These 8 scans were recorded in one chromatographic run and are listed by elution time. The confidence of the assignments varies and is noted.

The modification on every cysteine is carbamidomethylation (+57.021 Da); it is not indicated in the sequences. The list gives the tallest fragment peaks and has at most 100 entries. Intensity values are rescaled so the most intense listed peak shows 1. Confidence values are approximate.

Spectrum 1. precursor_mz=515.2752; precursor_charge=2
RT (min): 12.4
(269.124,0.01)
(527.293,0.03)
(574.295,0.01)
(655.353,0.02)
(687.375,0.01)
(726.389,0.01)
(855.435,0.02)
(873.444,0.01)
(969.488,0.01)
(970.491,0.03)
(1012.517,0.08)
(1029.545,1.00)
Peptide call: RGEIAQAER [strong]
Calculated monoisotopic mass: 1028.5363 Da; Precursor mass error: -0.4 ppm; Matched intensity: 89%; From protein: Tetratricopeptide repeat family protein (CCNA_01479, A0A0H3C7F9)
Assigned peaks: b5 = 527.293, y5 = 574.295, b6 = 655.353, y6 = 687.375, b7 = 726.389, b8 = 855.435, y8 = 873.444, p = 1029.545

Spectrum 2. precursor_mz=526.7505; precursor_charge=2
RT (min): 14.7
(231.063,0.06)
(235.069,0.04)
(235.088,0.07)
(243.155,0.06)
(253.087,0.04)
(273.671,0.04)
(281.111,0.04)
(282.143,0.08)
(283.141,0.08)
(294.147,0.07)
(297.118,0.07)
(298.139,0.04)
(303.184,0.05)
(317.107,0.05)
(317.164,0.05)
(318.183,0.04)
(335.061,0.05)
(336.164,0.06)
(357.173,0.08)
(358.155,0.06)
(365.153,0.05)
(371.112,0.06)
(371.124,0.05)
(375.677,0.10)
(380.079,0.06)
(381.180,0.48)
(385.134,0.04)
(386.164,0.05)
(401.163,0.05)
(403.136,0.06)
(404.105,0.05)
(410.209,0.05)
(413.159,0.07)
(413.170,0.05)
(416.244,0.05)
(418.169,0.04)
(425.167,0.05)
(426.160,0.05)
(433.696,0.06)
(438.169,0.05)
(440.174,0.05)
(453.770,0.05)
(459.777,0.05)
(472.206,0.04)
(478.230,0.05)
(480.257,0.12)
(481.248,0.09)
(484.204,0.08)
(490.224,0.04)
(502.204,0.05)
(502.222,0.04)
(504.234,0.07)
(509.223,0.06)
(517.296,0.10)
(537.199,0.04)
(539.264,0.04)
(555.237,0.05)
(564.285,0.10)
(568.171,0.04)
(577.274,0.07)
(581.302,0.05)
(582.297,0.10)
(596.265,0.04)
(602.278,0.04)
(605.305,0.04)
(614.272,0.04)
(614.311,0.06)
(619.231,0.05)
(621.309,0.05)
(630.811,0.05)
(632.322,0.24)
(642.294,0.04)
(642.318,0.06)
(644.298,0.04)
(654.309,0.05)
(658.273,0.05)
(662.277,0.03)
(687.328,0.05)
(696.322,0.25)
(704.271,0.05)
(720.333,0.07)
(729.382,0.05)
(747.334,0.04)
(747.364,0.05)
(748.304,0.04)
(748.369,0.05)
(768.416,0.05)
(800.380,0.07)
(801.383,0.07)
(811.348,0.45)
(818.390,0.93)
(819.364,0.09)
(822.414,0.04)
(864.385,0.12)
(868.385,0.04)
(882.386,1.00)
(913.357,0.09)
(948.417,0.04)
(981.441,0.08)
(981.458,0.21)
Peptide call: AVADDTVSM[Oxidation]K [very strong]
Calculated monoisotopic mass: 1051.4856 Da; Precursor mass error: +0.8 ppm; Matched intensity: 50%; From protein: Ubiquinol-cytochrome c reductase iron-sulfur subunit (CCNA_00505, A0A0H3C5K1)
Assigned peaks: y5-H2O 2+ = 282.143, y2 = 294.147, b4 = 357.173, y3 = 381.180, internal-VADD = 401.163, b5 = 472.206, y4 = 480.257, y5-CH4SO = 517.296, b6-H2O = 555.237, y5 = 581.302, y6-CH4SO = 632.322, b7-H2O = 654.309, y6 = 696.322, y7 = 811.348, y8-CH4SO = 818.390, y8-H2O = 864.385, y8 = 882.386, y9 = 981.458

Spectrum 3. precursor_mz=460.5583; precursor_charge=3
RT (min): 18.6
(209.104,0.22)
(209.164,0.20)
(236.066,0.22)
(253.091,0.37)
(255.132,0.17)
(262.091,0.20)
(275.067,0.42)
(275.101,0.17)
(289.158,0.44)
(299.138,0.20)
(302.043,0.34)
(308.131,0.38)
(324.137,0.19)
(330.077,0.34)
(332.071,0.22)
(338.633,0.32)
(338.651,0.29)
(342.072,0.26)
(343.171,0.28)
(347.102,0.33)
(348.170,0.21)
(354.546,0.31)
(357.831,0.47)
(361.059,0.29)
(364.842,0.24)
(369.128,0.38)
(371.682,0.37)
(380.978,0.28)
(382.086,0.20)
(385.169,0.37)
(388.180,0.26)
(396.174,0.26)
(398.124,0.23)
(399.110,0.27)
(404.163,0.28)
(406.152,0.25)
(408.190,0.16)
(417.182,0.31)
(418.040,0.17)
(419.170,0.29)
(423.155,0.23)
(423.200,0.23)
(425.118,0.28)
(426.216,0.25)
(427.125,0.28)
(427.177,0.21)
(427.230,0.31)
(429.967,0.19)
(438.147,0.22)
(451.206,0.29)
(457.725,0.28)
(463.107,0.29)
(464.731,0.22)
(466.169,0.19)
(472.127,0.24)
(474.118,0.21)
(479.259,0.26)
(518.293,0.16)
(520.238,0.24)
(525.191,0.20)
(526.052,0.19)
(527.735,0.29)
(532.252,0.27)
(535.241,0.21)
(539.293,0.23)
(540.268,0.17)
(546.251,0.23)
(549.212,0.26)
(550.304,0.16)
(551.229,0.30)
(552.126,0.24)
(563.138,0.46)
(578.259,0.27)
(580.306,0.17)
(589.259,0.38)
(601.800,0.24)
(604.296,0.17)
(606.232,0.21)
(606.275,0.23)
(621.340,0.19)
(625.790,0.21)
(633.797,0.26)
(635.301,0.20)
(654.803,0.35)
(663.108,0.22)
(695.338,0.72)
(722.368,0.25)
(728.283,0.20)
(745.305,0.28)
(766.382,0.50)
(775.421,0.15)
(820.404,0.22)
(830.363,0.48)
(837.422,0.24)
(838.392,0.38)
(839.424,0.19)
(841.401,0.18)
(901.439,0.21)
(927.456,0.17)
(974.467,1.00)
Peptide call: IIDHAAM[Oxidation]WHGGR [strong]
Calculated monoisotopic mass: 1378.6564 Da; Precursor mass error: -2.4 ppm; Matched intensity: 18%; From protein: 3-methylmercaptopropionyl-CoA ligase (CCNA_00970, A0A0H3C895)
Assigned peaks: b2-H2O = 209.164, y3 = 289.158, y10 3+ = 385.169, y4 = 426.216, y8 2+ = 451.206, b4 = 479.259, b9 2+ = 546.251, b5 = 550.304, b6 = 621.340, y11 2+ = 633.797, y6-CH4SO = 695.338, y7 = 830.363, y9-CH4SO = 974.467

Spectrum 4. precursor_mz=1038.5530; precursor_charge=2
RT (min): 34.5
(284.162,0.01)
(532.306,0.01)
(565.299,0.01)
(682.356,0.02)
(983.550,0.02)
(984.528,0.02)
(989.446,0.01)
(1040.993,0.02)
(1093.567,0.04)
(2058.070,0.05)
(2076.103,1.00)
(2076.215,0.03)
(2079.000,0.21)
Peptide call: VTTIEGLGGQHPVQQAWVR [weak]
Assigned peaks: b3-H2O = 284.162, y8 = 983.550, b11 = 1093.567, p = 2076.103

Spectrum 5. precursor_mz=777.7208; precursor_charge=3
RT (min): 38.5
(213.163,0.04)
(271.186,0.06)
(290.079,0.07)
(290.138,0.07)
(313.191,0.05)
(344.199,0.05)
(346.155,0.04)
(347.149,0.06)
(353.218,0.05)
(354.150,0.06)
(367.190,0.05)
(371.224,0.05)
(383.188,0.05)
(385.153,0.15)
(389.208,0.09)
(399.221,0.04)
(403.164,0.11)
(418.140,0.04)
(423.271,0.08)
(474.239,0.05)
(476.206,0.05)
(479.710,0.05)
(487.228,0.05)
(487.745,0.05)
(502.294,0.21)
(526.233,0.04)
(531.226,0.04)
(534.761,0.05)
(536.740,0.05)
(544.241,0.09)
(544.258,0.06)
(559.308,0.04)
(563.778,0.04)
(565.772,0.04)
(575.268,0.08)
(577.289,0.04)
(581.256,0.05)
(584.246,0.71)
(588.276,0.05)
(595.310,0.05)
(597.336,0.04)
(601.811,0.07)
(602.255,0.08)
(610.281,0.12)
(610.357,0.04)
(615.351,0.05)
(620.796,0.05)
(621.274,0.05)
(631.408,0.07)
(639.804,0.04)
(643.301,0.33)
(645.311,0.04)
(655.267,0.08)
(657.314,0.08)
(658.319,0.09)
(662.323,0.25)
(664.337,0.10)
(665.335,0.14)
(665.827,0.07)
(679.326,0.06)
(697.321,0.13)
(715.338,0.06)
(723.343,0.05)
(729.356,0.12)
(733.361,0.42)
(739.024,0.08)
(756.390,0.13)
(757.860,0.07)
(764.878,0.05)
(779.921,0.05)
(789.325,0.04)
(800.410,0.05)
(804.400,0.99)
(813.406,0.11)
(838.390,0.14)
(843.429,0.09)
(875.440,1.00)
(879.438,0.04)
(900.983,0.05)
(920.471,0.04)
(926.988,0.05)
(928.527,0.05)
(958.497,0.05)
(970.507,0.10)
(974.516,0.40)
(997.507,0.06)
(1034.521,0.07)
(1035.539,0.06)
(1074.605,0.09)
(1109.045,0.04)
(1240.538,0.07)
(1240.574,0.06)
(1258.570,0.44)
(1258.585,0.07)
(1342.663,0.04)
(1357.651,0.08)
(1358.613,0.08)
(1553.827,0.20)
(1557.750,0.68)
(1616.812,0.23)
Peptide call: ECIQAIKDAGGDVVAAACIVDR [very strong]
Calculated monoisotopic mass: 2330.1359 Da; Precursor mass error: +2.0 ppm; Matched intensity: 54%; From protein: Orotate phosphoribosyltransferase (pyrE, B8H621)
Assigned peaks: b2 = 290.079, y6 2+ = 367.190, b3-H2O = 385.153, y3 = 389.208, b3 = 403.164, y4 = 502.294, b4 = 531.226, b10-H2O 2+ = 534.761, b5-H2O = 584.246, b5 = 602.255, b12-H2O 2+ = 620.796, b12-NH3 2+ = 621.274, y13-NH3 2+ = 643.301, y5-NH3 = 645.311, y5 = 662.323, b13 2+ = 679.326, b6-H2O = 697.321, b6 = 715.338, y6 = 733.361, y7 = 804.400, b7 = 843.429, y8 = 875.440, y18 2+ = 900.983, y9 = 974.516, b12-H2O = 1240.574, b12 = 1258.570, b13 = 1357.651, y16 = 1616.812

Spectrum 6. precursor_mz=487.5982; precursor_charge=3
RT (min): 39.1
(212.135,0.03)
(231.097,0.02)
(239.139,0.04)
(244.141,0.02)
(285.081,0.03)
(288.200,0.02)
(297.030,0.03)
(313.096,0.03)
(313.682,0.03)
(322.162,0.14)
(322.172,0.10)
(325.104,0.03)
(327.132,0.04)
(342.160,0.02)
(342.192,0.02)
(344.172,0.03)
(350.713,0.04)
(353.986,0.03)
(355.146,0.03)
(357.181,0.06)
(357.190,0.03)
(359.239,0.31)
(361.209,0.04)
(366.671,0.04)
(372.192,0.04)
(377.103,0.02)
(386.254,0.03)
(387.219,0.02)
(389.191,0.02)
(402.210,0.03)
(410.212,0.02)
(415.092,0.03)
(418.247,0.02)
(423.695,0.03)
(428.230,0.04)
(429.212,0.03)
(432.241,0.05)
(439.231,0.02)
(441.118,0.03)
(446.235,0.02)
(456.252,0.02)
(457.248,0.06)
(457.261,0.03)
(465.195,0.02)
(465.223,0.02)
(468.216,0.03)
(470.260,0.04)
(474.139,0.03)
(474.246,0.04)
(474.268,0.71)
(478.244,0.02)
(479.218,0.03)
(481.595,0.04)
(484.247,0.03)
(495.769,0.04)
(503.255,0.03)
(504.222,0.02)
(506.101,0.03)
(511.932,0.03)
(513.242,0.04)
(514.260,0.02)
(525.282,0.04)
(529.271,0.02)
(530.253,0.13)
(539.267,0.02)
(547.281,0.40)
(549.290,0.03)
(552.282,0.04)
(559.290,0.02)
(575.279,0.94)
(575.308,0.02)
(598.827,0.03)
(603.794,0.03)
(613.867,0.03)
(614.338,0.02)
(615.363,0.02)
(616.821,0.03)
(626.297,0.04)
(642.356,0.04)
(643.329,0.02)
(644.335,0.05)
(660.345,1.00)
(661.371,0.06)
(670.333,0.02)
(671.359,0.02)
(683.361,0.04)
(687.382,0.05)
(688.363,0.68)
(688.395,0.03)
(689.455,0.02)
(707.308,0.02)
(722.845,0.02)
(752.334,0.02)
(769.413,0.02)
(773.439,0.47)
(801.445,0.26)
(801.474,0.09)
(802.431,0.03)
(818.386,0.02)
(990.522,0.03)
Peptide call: RSTTELLWDAIR [very strong]
Calculated monoisotopic mass: 1459.7783 Da; Precursor mass error: -3.8 ppm; Matched intensity: 67%; From protein: DNA translocase FtsK (ftsK, Q9A262)
Assigned peaks: internal-TE = 231.097, b2 = 244.141, y2 = 288.200, y5-NH3 2+ = 322.162, y3 = 359.239, y6 2+ = 387.219, b4-H2O = 428.230, b4-NH3 = 429.212, b4 = 446.235, y4-H2O = 456.252, y4-NH3 = 457.248, y4 = 474.268, p-H2O 3+ = 481.595, a5 = 547.281, b5 = 575.279, y5-NH3 = 643.329, y11-NH3 2+ = 644.335, y5 = 660.345, b6 = 688.363, y6 = 773.439, b7 = 801.445

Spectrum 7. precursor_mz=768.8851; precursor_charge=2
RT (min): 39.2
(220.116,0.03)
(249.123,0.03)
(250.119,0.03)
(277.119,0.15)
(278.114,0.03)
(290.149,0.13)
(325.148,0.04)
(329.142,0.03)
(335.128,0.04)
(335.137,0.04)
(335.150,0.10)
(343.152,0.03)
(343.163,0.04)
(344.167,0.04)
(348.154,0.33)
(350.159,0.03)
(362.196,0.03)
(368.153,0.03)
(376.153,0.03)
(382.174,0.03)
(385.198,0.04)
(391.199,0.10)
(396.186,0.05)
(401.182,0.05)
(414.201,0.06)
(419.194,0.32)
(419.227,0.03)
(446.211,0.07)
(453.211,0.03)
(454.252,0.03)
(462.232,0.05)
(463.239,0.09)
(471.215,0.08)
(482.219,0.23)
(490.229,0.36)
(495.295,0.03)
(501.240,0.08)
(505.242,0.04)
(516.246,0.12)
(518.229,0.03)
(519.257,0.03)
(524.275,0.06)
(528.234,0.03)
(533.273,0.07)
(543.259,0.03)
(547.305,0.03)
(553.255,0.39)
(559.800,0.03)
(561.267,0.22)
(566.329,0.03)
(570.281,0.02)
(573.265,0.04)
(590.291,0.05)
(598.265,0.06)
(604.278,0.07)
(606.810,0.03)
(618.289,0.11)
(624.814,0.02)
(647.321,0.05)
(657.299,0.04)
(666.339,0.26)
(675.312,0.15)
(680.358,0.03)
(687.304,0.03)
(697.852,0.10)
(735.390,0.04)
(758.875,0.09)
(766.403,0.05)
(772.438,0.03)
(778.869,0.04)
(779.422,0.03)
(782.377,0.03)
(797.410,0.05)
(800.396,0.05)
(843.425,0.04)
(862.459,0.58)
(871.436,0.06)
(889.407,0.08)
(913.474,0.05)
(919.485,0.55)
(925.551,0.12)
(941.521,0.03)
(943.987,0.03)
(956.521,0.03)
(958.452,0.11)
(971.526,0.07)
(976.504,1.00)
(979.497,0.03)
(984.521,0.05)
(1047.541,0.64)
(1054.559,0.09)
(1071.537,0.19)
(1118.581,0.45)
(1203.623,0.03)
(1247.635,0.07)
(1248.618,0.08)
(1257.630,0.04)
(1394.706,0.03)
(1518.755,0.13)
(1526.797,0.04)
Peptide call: AAFEAAGGPVLAFCR [very strong]
Calculated monoisotopic mass: 1535.7555 Da; Precursor mass error: +0.1 ppm; Matched intensity: 67%; From protein: Phosphatase (CCNA_00973, A0A0H3C6T6)
Assigned peaks: internal-FE-CO = 249.123, internal-FE = 277.119, b3 = 290.149, y2 = 335.150, internal-AFE = 348.154, a4 = 391.199, b4-H2O = 401.182, b4 = 419.194, a5 = 462.232, y3 = 482.219, b5 = 490.229, y10 2+ = 524.275, a6 = 533.273, b6-H2O = 543.259, y4 = 553.255, y11 2+ = 559.800, b6 = 561.267, a7 = 590.291, b7 = 618.289, b8-H2O = 657.299, y5 = 666.339, b8 = 675.312, y13 2+ = 697.852, y7 = 862.459, b10 = 871.436, y8 = 919.485, a11 = 956.521, y9 = 976.504, b11 = 984.521, y10 = 1047.541, y11 = 1118.581, y12 = 1247.635, y13 = 1394.706

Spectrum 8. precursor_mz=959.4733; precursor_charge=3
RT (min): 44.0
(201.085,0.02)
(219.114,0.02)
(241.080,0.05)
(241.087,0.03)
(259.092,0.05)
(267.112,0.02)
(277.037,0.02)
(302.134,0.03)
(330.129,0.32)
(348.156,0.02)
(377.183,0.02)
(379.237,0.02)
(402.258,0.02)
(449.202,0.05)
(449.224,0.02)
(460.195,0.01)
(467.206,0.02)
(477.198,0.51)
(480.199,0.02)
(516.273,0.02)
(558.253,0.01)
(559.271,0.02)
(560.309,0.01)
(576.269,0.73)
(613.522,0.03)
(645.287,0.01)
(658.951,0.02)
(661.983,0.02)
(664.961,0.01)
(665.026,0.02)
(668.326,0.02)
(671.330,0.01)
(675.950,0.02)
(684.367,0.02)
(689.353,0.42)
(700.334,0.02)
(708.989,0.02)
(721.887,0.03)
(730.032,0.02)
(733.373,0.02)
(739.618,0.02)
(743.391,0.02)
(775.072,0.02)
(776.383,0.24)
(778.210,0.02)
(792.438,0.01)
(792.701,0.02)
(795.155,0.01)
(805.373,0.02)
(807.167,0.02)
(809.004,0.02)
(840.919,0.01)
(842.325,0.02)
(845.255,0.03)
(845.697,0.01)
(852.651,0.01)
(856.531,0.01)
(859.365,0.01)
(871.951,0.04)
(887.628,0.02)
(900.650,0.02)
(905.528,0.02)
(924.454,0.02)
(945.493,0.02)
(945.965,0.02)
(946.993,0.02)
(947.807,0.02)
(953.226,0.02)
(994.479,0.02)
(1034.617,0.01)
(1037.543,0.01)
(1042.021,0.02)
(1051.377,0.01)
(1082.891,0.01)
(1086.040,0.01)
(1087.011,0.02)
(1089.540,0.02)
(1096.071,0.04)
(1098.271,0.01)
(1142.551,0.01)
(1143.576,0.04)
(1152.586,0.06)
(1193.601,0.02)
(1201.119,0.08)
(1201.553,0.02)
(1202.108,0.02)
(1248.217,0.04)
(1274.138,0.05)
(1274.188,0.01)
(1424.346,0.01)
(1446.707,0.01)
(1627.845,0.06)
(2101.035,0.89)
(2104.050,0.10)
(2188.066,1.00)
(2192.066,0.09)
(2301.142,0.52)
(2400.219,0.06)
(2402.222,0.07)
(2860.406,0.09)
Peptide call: [Acetyl]-SEAFVLSPDFNPAETSSGVRPLATADR [strong]
Calculated monoisotopic mass: 2875.3988 Da; Precursor mass error: -0.3 ppm; Matched intensity: 73%; From protein: Ferrous iron transport protein A (CCNA_00748, A0A0H3C4I3)
Assigned peaks: internal-EA = 201.085, internal-AF = 219.114, b2-H2O = 241.080, b2 = 259.092, a3 = 302.134, b3 = 330.129, internal-EAF = 348.156, a4 = 449.202, b4 = 477.198, b5-H2O = 558.253, b5 = 576.269, b6-H2O = 671.330, b6 = 689.353, b7 = 776.383, y20-H2O 2+ = 1042.021, y22-NH3 2+ = 1142.551, y24 2+ = 1274.138, y16 = 1627.845, y20 = 2101.035, y21 = 2188.066, y22 = 2301.142, y23 = 2400.219

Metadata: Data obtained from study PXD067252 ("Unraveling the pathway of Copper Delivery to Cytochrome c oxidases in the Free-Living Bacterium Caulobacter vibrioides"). Sample species: Caulobacter vibrioides NA1000. Experimental condition: strain: NA1000; material: whole cells. Digest: trypsin. Run on timsTOF Pro.